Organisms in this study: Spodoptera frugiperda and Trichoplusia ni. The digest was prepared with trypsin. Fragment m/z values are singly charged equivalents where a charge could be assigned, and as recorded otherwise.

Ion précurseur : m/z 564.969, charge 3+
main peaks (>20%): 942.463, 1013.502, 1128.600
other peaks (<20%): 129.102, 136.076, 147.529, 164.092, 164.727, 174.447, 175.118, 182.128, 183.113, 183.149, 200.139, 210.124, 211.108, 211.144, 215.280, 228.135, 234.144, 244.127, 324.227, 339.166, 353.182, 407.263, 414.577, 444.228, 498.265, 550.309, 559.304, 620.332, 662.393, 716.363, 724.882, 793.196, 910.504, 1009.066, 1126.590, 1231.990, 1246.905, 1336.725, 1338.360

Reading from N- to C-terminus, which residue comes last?
R = arginine.

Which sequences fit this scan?
  QVEPLLAPEGSKPGDR [0.99]

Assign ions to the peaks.
175.118 is y1; 183.149 is int PL-CO; 200.139 is a2; 210.124 is b2-H2O; 211.108 is b2-NH3; 211.144 is int PL; 228.135 is b2; 324.227 is int PLL; 339.166 is b3-H2O; 444.228 is y4; 559.304 is parent-NH3^3; 620.332 is y12^2; 662.393 is b6-H2O; 716.363 is y7; 724.882 is y14-NH3^2; 942.463 is y9; 1013.502 is y10; 1126.590 is y11; 1336.725 is y13

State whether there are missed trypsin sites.
No missed cleavages.

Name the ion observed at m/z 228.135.
The signal at m/z 228.135 is annotated b2: the first 2 residues (QV), charge 1+.

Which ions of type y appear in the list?
y1, y4, y7, y9, y10, y11, y12 and y13.